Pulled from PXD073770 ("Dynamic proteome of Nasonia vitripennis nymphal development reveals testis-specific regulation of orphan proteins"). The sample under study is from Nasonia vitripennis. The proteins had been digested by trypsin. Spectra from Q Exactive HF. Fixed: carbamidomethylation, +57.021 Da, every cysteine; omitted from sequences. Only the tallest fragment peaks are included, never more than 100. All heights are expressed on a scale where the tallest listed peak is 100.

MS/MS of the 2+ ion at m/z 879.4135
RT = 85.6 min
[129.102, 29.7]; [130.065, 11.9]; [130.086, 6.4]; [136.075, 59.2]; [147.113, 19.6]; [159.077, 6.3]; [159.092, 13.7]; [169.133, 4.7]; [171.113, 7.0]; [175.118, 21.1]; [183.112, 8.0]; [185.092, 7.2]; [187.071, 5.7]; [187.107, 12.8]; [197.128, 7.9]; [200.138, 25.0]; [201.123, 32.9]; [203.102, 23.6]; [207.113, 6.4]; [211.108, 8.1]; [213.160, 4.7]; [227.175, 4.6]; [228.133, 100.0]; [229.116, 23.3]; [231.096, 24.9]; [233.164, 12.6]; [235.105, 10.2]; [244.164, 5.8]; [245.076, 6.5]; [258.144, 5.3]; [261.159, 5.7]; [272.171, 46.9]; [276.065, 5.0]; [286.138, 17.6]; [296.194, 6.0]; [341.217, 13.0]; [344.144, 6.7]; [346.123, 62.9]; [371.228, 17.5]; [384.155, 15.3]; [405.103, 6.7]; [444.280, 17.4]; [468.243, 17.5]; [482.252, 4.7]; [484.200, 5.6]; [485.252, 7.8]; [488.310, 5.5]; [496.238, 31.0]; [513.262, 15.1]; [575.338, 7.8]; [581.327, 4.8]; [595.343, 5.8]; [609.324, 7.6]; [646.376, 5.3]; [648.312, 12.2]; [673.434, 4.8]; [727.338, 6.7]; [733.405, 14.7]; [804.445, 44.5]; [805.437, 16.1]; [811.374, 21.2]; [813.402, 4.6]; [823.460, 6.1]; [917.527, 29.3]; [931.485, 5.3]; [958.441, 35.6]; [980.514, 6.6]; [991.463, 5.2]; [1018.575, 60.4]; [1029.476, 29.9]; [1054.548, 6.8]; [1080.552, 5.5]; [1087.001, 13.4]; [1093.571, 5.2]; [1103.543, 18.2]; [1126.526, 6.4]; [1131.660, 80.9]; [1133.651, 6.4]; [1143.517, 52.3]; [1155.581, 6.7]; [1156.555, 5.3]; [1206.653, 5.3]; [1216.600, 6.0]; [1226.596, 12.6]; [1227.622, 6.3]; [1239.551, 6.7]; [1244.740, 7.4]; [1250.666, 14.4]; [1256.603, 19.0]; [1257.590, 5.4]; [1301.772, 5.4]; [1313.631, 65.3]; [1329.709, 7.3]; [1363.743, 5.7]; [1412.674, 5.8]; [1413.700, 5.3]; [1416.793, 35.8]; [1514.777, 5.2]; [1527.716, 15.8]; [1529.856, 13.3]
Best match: TEDVGLNAFYYYFR, 0.99
Formula: C84H112N18O24 | Mass error: +1.6 ppm | Share of listed intensity explained: 29% | Cleavages seen: 11 of 13 | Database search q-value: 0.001 | Specificity: one end was not made by the enzyme | Stretches of unproven order: T1-E2, Y12-F13
Peak assignments: 1313.631 = y10; 346.123 = b3; 136.075 = imm. Y; 1143.517 = y8; 958.441 = y6; 1029.476 = y7; 231.096 = b2; 203.102 = a2; 811.374 = y5; 175.118 = y1; 1256.603 = y9; 1527.716 = y12; 648.312 = y4; 485.252 = y3; 344.144 = int. EDV; 1412.674 = y11; 484.200 = b5-H2O